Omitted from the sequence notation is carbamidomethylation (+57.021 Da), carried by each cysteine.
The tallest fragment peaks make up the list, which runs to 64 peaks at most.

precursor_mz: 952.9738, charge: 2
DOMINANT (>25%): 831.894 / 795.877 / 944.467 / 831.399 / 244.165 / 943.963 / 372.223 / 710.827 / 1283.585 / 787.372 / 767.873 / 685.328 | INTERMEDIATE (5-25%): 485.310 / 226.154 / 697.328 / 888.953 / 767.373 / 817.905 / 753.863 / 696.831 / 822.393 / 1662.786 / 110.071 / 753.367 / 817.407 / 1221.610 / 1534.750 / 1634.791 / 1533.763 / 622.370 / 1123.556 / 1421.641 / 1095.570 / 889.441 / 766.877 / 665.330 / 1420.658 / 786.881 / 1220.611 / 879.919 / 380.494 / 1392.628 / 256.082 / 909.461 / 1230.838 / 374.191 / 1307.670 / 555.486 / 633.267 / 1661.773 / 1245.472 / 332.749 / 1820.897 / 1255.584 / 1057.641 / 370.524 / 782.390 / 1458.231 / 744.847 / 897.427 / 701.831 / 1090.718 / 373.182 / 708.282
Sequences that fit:
- ERSPQSPGGNICHLGAPK - 99%
Molecular formula: C79H129N27O26S
Precursor error: +0.4 ppm
Share of listed intensity explained: 69%
Precursor neutral mass: 1903.933 Da
Residues whose order the peaks leave open: E1-S3, P4-Q5, G8-I11
Peak assignments:
| m/z | ion |
|---|---|
| 244.17 | y2+ +PK |
| 372.22 | y4+ +GA |
| 485.31 | y5+ +L |
| 622.37 | y6+ +H |
| 1220.61 | y12+ |
| 1307.67 | y13+ +S |
| 766.88 | y15++ +PQ |
| 373.18 | b3+ +ERS |
| 685.33 | b6+ +PQS |
| 782.39 | b7+ +P |
| 1123.56 | b11+ |
| 1283.59 | b12+ +C |
| 1420.66 | b13+ +H |
| 710.83 | b13++ |
| 767.37 | b14++ +L |
| 795.88 | b15++ +G |
| 1661.77 | b16+ +A |
| 831.40 | b16++ |
| 879.92 | b17++ +P |
| 226.15 | y2-H2O+ |
| 701.83 | b13-H2O++ |
| 786.88 | b15-H2O++ |
| 787.37 | b15-NH3++ |
| 822.39 | b16-H2O++ |
| 1255.58 | a12+ |
| 943.96 | precursor-H2O++ |
| 944.47 | precursor-NH3++ |
| 110.07 | imm H |
| 767.87 | b14++ M+1 |
| 831.89 | b16++ M+1 |
| 1221.61 | y12+ M+1 |
| 1662.79 | b16+ M+1 |

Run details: Recorded for this sample: run type: standard. Ion dissociation was performed by HCD. Source: synthetic peptides.